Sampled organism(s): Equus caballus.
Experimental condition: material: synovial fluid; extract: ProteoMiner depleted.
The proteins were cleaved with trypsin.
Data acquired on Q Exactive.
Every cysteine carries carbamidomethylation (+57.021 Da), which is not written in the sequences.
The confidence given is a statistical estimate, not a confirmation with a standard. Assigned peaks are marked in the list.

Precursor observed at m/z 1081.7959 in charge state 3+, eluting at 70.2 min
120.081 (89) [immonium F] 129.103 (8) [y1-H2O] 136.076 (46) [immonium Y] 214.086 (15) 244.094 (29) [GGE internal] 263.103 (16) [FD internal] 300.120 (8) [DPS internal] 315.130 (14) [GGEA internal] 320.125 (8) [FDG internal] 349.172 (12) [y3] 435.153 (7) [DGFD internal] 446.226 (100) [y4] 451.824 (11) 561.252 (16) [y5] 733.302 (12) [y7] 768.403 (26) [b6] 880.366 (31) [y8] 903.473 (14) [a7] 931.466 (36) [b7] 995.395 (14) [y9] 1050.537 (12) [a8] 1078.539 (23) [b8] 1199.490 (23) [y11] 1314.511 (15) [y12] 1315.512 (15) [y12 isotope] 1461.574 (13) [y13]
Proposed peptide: YRLTYAYFM[+15.9949]GGEAGDAFDGFDFGDDPSDK, strong
Mods: oxidation on M9
Chemical formula: C146H195N33O50S
Precursor mass error: +6.4 ppm
Matched intensity: 96%
Backbone bonds with an ion: 12 of 28
Protein match: Fibrinogen gamma chain (FGG, F6W2Y1)
Taxon: Equus caballus
Observed mass: 3242.366 Da
Stretches of unproven order: Y1-A6, M9-A16, G19-F20, G23-D24, S27-K29